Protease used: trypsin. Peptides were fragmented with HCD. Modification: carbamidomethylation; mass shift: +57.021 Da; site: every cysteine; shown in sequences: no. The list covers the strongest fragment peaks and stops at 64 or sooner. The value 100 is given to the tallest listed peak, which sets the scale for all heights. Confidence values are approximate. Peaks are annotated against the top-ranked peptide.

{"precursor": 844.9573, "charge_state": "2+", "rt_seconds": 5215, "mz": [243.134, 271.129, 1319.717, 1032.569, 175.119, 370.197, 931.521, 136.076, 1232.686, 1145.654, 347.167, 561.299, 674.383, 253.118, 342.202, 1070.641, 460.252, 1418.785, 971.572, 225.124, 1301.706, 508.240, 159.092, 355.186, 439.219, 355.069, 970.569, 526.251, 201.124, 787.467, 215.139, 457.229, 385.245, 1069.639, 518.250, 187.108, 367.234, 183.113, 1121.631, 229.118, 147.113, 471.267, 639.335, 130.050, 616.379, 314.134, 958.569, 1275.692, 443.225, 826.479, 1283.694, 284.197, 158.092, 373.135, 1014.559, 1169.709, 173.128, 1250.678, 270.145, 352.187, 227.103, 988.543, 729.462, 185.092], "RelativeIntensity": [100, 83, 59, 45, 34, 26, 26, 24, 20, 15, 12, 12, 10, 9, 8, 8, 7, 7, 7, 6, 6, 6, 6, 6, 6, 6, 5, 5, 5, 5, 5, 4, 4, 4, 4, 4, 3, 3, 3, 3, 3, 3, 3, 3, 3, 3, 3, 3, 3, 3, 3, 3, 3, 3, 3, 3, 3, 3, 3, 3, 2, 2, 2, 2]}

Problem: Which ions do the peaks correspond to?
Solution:
175.119	y1
347.167	y3
460.252	y4
561.299	y5
674.383	y6
787.467	y7
931.521	y9
1032.569	y10
1145.654	y11
1232.686	y12
1319.717	y13
1418.785	y14
271.129	b2
370.197	b3
457.229	b4
158.092	y1-NH3
443.225	y4-NH3
826.479	y8-H2O
1014.559	y10-H2O
1301.706	y13-H2O
253.118	b2-H2O
352.187	b3-H2O
439.219	b4-H2O
526.251	b5-H2O
639.335	b6-H2O
130.050	a1
243.134	a2
342.202	a3
173.128	int(SL-CO)
183.113	int(SL-H2O)
187.108	int(VS)
201.124	int(SL)
215.139	int(LT)
284.197	int(GLL)
385.245	int(GLLT)

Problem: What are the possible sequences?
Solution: {"(ac)-DLVSSLTSGLLTIGDR": 0.99}

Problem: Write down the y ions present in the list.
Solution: y1, y3, y4, y5, y6, y7, y9, y10, y11, y12, y13 and y14.

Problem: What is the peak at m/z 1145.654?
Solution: The ion at m/z 1145.654 is y11, corresponding to the last 11 residues (LTSGLLTIGDR), charge 1+.

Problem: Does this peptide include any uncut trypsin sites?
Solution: No, none.

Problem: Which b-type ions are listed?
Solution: b2, b3 and b4.